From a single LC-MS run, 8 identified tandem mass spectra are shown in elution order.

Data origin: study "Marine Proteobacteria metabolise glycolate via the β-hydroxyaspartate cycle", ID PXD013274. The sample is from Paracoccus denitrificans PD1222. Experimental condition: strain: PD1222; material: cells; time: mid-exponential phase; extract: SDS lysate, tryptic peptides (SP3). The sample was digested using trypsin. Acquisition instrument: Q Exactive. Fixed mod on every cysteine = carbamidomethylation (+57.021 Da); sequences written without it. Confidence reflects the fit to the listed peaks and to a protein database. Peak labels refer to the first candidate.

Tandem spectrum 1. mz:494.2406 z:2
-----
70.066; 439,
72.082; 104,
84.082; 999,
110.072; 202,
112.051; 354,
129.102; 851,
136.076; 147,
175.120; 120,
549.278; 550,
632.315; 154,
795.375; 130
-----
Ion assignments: [(175.120, "y1 +R"), (549.278, "y4 +PYN"), (632.315, "y5-CH4SO"), (795.375, "y6-CH4SO"), (70.066, "immonium P"), (84.082, "immonium K-NH3"), (136.076, "immonium Y")]
Rank 1: KYM[+15.9949]PYNR
Probability: 90%
PTMs: oxidation on M3
Calculated monoisotopic mass: 986.4644 Da
Observed mass: 986.467 Da
Stretches of unproven order: K1-M3, P4-N6

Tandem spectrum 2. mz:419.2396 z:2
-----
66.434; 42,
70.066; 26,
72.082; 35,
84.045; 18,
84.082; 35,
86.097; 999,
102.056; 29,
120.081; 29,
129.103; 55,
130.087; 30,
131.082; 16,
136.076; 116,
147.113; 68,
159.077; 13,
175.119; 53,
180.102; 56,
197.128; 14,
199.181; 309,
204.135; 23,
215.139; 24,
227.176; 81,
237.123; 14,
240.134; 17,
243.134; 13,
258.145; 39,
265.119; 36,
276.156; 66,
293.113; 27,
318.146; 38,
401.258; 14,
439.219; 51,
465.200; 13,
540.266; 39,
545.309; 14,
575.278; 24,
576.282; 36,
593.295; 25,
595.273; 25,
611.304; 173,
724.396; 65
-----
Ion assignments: [(147.113, "y1 +K"), (276.156, "y2 +E"), (439.219, "y3 +Y"), (540.266, "y4 +T"), (611.304, "y5 +A"), (227.176, "b2 +LL"), (129.103, "y1-H2O"), (130.087, "y1-NH3"), (258.145, "y2-H2O"), (593.295, "y5-H2O"), (199.181, "a2"), (237.123, "internal TY-CO"), (265.119, "internal TY"), (293.113, "internal YE"), (465.200, "internal ATYE"), (84.045, "immonium E-H2O"), (84.082, "immonium K-NH3"), (86.097, "immonium L/I"), (102.056, "immonium E"), (136.076, "immonium Y")]
Rank 1: LLATYEK
Probability: 99%
PTMs: none
Calculated monoisotopic mass: 836.4644 Da
Observed mass: 836.465 Da
Stretches of unproven order: none

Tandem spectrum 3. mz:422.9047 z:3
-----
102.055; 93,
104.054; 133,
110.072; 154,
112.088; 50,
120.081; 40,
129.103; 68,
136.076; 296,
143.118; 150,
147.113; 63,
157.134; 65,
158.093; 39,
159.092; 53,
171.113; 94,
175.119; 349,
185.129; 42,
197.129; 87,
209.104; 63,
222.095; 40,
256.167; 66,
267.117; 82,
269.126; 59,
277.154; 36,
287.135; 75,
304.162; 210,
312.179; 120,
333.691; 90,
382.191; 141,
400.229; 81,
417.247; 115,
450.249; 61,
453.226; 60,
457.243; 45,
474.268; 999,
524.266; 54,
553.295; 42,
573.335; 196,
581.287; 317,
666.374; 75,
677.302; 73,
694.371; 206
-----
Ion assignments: [(175.119, "y1 +R"), (304.162, "y2 +E"), (417.247, "y3 +L"), (474.268, "y4 +G"), (573.335, "y5 +V"), (382.191, "b3 +MIH"), (453.226, "b4 +A"), (524.266, "b5 +A"), (581.287, "b6 +G"), (694.371, "b7 +L"), (158.093, "y1-NH3"), (287.135, "y2-NH3"), (457.243, "y4-NH3"), (553.295, "a6"), (666.374, "a7"), (143.118, "internal GL-CO"), (171.113, "internal GL"), (209.104, "internal HA"), (102.055, "immonium E"), (104.054, "immonium M"), (110.072, "immonium H"), (112.088, "immonium R-NH3")]
Rank 1: MIHAAGLVGLER
Probability: 99%
PTMs: none
Calculated monoisotopic mass: 1265.6914 Da
Observed mass: 1265.692 Da
Stretches of unproven order: M1-H3

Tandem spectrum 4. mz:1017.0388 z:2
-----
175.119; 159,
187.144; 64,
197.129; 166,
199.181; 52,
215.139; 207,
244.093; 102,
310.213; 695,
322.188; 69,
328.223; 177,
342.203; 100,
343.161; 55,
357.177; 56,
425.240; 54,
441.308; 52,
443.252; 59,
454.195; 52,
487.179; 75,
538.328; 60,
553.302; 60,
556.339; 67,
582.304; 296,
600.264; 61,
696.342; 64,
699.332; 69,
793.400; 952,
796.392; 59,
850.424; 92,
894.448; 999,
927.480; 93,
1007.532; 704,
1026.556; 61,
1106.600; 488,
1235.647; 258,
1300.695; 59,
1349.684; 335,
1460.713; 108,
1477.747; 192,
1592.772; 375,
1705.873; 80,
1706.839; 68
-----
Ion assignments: [(175.119, "y1 +R"), (322.188, "y2 +F"), (582.304, "y4 +PY"), (696.342, "y5 +N"), (793.400, "y6 +P"), (894.448, "y7 +T"), (1007.532, "y8 +I"), (1106.600, "y9 +V"), (1235.647, "y10 +E"), (1349.684, "y11 +N"), (1477.747, "y12 +Q"), (1592.772, "y13 +D"), (215.139, "b2 +LT"), (328.223, "b3 +L"), (441.308, "b4 +L"), (556.339, "b5 +D"), (927.480, "b8 +QNE"), (1026.556, "b9 +V"), (1460.713, "y12-NH3"), (197.129, "b2-H2O"), (310.213, "b3-H2O"), (538.328, "b5-H2O"), (187.144, "a2"), (244.093, "internal DQ"), (342.203, "internal LLD"), (343.161, "internal NEV"), (357.177, "internal LDQ"), (443.252, "internal TLLD"), (487.179, "internal DQNE")]
Rank 1: LTLLDQNEVITPNPYFR
Probability: 99%
PTMs: none
Calculated monoisotopic mass: 2032.0629 Da
Observed mass: 2032.063 Da
Stretches of unproven order: L1-T2, P14-Y15

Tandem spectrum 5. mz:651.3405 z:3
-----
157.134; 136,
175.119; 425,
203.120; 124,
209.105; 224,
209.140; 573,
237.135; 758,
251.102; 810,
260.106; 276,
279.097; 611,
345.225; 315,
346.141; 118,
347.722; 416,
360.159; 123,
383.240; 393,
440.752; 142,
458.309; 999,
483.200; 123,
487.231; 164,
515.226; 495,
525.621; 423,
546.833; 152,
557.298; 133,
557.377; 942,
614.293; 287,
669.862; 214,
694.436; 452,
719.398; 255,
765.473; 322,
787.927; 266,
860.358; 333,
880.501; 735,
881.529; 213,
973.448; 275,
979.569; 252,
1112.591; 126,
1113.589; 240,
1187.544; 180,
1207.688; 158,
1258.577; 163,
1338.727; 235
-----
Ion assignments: [(175.119, "y1 +R"), (345.225, "y3 +GL"), (458.309, "y4 +L"), (557.377, "y5 +V"), (694.436, "y6 +H"), (347.722, "y6^2"), (765.473, "y7 +A"), (383.240, "y7^2"), (880.501, "y8 +D"), (440.752, "y8^2"), (979.569, "y9 +V"), (546.833, "y10^2 +L"), (1207.688, "y11 +D"), (1338.727, "y12 +M"), (669.862, "y12^2"), (719.398, "y13^2 +V"), (787.927, "y14^2 +H"), (525.621, "y14^3"), (279.097, "b2 +DY"), (515.226, "b4 +VH"), (614.293, "b5 +V"), (860.358, "b7 +MD"), (973.448, "b8 +L"), (487.231, "b8^2"), (1187.544, "b10 +VD"), (1258.577, "b11 +A"), (360.159, "b3-H2O"), (251.102, "a2"), (209.105, "internal AH"), (209.140, "internal VH-CO"), (237.135, "internal VH"), (346.141, "internal VMD"), (483.200, "internal HVMD")]
Rank 1: DYVHVMDLVDAHVLGLR
Probability: 99%
PTMs: none
Calculated monoisotopic mass: 1950.9986 Da
Observed mass: 1951.000 Da
Stretches of unproven order: D1-Y2, G15-L16

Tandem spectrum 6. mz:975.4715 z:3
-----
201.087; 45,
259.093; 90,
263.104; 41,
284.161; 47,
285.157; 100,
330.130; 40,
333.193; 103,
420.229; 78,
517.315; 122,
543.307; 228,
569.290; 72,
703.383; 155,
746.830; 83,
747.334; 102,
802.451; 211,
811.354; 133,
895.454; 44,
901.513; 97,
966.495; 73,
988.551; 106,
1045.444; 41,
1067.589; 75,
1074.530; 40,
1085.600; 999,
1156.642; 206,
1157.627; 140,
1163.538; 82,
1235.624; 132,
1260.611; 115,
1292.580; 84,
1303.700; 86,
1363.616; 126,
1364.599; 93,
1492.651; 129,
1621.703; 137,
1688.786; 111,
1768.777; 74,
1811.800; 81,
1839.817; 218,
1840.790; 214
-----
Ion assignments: [(333.193, "y2 +WK"), (517.315, "y4 +AL"), (703.383, "y6 +AD"), (802.451, "y7 +V"), (901.513, "y8 +V"), (988.551, "y9 +S"), (1085.600, "y10 +P"), (543.307, "y10^2"), (1156.642, "y11 +A"), (1303.700, "y12 +F"), (1074.530, "y19^2"), (285.157, "b3 +IGN"), (1163.538, "b10"), (1292.580, "b11 +E"), (1363.616, "b12 +A"), (1492.651, "b13 +E"), (746.830, "b13^2"), (1621.703, "b14 +E"), (811.354, "b14^2"), (1768.777, "b15 +F"), (1839.817, "b16 +A"), (1067.589, "y10-H2O"), (201.087, "internal EA"), (259.093, "internal EE"), (284.161, "internal PSV"), (330.130, "internal EAE"), (747.334, "b13^2 iso1")]
Rank 1: IGNYESLRDDEAEEFAPSVVADALWK
Probability: 99%
PTMs: none
Calculated monoisotopic mass: 2923.3876 Da
Observed mass: 2923.393 Da
Stretches of unproven order: I1-N3, Y4-L7, R8-D10, A21-D22, A23-L24, W25-K26

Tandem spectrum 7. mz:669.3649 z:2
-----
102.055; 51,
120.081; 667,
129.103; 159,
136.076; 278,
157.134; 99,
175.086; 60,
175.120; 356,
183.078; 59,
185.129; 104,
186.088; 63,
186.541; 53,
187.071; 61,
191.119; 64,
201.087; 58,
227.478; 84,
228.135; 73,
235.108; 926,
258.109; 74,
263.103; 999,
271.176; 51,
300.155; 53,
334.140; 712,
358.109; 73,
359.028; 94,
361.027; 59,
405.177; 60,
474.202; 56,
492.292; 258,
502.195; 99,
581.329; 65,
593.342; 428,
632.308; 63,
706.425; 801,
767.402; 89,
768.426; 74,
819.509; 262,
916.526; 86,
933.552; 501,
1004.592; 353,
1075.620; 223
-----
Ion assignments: [(175.120, "y1 +R"), (492.292, "y4 +GFI"), (593.342, "y5 +T"), (706.425, "y6 +I"), (819.509, "y7 +I"), (933.552, "y8 +N"), (1004.592, "y9 +A"), (1075.620, "y10 +A"), (263.103, "b2 +DF"), (334.140, "b3 +A"), (405.177, "b4 +A"), (632.308, "b6 +NI"), (271.176, "y2-NH3"), (916.526, "y8-NH3"), (502.195, "b5-NH3"), (235.108, "a2"), (186.088, "internal AN"), (228.135, "internal NI"), (120.081, "immonium F")]
Rank 1: DFAANIITGFIR
Probability: 99%
PTMs: none
Calculated monoisotopic mass: 1336.7139 Da
Observed mass: 1336.715 Da
Stretches of unproven order: D1-F2, G9-I11

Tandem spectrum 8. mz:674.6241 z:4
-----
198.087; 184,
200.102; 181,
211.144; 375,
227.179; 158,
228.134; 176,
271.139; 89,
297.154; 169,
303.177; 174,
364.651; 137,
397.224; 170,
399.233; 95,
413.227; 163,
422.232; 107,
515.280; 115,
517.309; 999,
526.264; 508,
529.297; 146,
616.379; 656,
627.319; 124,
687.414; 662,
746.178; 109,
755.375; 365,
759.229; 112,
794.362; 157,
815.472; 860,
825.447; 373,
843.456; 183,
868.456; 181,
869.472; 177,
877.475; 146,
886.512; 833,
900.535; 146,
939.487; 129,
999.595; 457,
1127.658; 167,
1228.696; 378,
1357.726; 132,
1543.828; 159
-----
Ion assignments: [(303.177, "y2 +QR"), (517.309, "y4 +TI"), (616.379, "y5 +V"), (687.414, "y6 +A"), (815.472, "y7 +Q"), (886.512, "y8 +A"), (999.595, "y9 +L"), (1127.658, "y10 +Q"), (1228.696, "y11 +T"), (1357.726, "y12 +E"), (1543.828, "y13 +W"), (877.475, "y15^2 +PL"), (228.134, "b2 +IN"), (529.297, "b5 +STL"), (843.456, "b8 +VNT"), (399.233, "y3-NH3"), (869.472, "y8-NH3"), (297.154, "b3-H2O"), (825.447, "b8-H2O"), (200.102, "internal AQ"), (211.144, "internal PL"), (271.139, "internal AQA"), (397.224, "internal PLW"), (526.264, "internal PLWE"), (755.375, "internal PLWETQ")]
Rank 1: INSTLVNTVPLWETQLAQAVTIQR
Probability: 99%
PTMs: none
Calculated monoisotopic mass: 2694.4705 Da
Observed mass: 2694.467 Da
Stretches of unproven order: I1-N2, S3-L5, V6-T8, P10-L11, T21-I22, Q23-R24